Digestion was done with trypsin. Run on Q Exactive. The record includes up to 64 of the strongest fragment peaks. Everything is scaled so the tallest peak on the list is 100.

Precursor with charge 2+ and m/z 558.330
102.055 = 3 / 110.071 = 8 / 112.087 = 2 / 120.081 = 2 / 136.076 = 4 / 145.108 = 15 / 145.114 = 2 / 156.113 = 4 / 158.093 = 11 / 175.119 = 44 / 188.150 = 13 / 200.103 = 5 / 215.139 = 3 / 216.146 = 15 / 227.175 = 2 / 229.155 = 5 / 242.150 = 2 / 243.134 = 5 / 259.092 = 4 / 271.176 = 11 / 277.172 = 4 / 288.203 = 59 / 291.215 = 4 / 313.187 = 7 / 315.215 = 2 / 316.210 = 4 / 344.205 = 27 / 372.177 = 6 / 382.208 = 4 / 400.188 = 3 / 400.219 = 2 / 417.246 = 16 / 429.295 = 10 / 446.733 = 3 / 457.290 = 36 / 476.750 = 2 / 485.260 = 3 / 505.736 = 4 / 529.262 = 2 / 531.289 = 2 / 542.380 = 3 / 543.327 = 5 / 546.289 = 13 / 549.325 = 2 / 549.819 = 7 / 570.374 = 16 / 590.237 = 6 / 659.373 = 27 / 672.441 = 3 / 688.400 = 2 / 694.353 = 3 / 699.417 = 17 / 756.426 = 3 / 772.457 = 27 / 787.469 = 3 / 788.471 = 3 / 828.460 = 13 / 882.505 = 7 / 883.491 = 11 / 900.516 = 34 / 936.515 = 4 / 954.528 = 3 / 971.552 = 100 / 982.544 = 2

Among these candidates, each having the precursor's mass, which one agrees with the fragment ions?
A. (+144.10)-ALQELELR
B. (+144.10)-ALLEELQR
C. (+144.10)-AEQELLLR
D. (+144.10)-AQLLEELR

(+144.10)-AQLLEELR, listed as D. Matched b and y ion counts: 9 for A, 3 for B, 5 for C and 13 for D.

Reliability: secure
Identified fragments: {"288.203": "y2", "175.119": "y1", "457.290": "b3", "900.516": "y7", "344.205": "b2", "772.457": "y6", "659.373": "y5", "699.417": "b5", "570.374": "b4", "417.246": "y3", "216.146": "b1", "145.108": "intact tag", "828.460": "b6", "546.289": "y4", "188.150": "a1", "883.491": "y7-NH3", "271.176": "y2-NH3", "158.093": "y1-NH3", "429.295": "a3", "882.505": "y7-H2O", "549.819": "precursor-NH3 2+", "372.177": "int(LEE)", "243.134": "int(LE)", "316.210": "a2", "259.092": "int(EE)", "542.380": "a4", "485.260": "int(LLEE)", "102.055": "E immonium", "215.139": "int(LE-CO)", "227.175": "int(LL)", "242.150": "int(QL)", "400.219": "y3-NH3", "529.262": "y4-NH3", "549.325": "precursor-H2O 2+", "112.087": "R-NH3 immonium"}